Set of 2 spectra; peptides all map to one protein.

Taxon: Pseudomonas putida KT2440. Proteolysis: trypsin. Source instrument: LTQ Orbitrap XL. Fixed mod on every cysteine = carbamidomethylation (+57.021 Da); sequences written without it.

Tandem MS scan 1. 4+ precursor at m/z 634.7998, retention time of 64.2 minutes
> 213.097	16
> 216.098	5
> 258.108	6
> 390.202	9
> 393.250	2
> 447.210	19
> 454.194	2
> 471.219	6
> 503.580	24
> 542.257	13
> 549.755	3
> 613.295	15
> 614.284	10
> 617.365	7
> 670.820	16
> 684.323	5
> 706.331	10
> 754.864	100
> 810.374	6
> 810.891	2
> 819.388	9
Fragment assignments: y2 213.097 | internal-SQ 216.098 | internal-QE 258.108 | y4 447.210 | b5-NH3 454.194 | b5 471.219 | y14^3 503.580 | b6 542.257 | y10^2 549.755 | b7 613.295 | y11^2 614.284 | y12^2 670.820 | b8 684.323 | y13^2 706.331 | y14^2 754.864 | y15-H2O^2 810.374 | y15^2 819.388
First choice: AAQEAAAASQEPALEAADEHKPHHG
Chance of being right: 99%

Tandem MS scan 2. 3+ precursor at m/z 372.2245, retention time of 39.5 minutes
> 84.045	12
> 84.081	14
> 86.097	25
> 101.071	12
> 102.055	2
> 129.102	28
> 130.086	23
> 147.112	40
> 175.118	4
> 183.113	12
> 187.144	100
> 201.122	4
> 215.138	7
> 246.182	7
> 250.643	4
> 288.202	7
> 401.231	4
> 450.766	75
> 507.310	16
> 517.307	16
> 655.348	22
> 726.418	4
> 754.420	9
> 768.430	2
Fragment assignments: imm E-H2O 84.045 | imm K-NH3 84.081 | imm L/I 86.097 | imm Q 101.071 | imm E 102.055 | y1-H2O 129.102 | y1-NH3 130.086 | y1 147.112 | a2 187.144 | b2 215.138 | y2 246.182 | y5-NH3^2 250.643 | y7^2 401.231 | y8^2 450.766 | y9^2 507.310 | y5 517.307
First choice: TLVRQEAAVK
Chance of being right: 99%

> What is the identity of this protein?
Ribonuclease E (rne, Q88LM4).

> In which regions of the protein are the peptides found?
TLVRQEAAVK (517-526), AAQEAAAASQEPALEAADEHKPHHG (1067-1091).

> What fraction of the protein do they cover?
They account for 35 of the protein's 1091 residues (3%).